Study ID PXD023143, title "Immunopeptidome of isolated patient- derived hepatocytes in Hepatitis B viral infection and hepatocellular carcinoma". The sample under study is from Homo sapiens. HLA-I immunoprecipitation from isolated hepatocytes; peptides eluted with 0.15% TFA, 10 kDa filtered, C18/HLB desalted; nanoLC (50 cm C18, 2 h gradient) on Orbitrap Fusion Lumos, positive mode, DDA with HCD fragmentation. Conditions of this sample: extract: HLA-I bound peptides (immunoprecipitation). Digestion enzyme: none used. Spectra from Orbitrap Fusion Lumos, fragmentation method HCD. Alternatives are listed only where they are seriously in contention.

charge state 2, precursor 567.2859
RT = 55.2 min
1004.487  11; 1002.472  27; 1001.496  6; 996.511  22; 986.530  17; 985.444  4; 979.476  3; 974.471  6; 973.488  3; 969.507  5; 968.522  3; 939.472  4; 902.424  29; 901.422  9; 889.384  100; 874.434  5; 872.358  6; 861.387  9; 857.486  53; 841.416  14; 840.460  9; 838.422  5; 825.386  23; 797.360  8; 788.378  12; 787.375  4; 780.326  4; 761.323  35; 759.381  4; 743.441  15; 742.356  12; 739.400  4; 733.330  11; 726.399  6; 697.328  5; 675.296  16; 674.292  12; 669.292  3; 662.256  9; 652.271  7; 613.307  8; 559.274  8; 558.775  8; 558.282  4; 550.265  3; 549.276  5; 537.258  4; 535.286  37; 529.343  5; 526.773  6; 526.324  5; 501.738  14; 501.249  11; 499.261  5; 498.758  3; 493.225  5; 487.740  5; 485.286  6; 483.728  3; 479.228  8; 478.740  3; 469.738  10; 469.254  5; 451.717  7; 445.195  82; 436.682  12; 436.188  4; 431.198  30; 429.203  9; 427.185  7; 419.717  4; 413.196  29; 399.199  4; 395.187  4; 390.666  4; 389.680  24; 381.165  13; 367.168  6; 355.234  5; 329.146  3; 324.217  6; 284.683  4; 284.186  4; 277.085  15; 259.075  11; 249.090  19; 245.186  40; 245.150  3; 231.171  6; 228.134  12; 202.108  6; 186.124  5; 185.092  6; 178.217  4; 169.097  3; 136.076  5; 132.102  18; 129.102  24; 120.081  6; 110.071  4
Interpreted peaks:
- y1, 132.102
- y2, 245.186
- y6, 743.441
- y7, 857.486
- y8, 986.530
- b2, 277.085
- b5, 662.256
- b6, 761.323
- b6(2+), 381.165
- b7, 889.384
- b7(2+), 445.195
- b8, 1002.472
- b8(2+), 501.738
- y3-H2O, 355.234
- y7-NH3, 840.460
- y8-H2O, 968.522
- y8-NH3, 969.507
- b2-H2O, 259.075
- b6-CH4SO, 697.328
- b7-CH4SO, 825.386
- b7-NH3, 872.358
- b7-H2O(2+), 436.188
- b7-NH3(2+), 436.682
- b8-NH3, 985.444
- b8-NH3(2+), 493.225
- a2, 249.090
- a6, 733.330
- a7, 861.387
- a8, 974.471
- precursor-CH4SO(2+), 535.286
- precursor-H2O(2+), 558.282
- precursor-NH3(2+), 558.775
- VQ internal, 228.134
- DRVQ internal, 499.261
- precursor-NH3(2+) isotope, 559.274
Proposed peptides:
1. M[Oxidation]ENDRVQLL (confidence 0.99)
Mods: oxidation on M1
Formula: C46H80N14O17S
Theoretical neutral mass: 1132.5547 Da
Intensity explained: 56%
Bond coverage: 7 of 8
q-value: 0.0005
Species: Homo sapiens
Order taken from the database: D4-R5